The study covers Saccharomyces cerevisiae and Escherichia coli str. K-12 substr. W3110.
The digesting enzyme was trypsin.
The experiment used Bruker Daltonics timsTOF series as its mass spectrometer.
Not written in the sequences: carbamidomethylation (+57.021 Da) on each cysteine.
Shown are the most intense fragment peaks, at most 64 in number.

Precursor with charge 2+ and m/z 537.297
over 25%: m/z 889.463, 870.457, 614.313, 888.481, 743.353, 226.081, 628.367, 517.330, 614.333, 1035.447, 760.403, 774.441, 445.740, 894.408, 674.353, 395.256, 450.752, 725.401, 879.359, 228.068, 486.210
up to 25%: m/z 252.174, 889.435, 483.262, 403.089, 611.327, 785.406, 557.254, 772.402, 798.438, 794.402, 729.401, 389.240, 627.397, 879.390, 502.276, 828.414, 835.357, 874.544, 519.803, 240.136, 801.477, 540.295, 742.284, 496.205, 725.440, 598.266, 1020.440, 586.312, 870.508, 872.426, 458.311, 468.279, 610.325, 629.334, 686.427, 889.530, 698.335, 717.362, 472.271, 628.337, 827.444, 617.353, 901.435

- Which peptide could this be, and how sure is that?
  {"AIDQEKLEK": "95%"}

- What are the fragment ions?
  389.240 (y3 +LEK); 517.330 (y4 +K); 774.441 (y6 +QE); 889.463 (y7 +D); 557.254 (b5); 798.438 (b7 +KL); 628.367 (y5-H2O); 872.426 (y7-NH3)

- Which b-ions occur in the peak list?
  b5 and b7.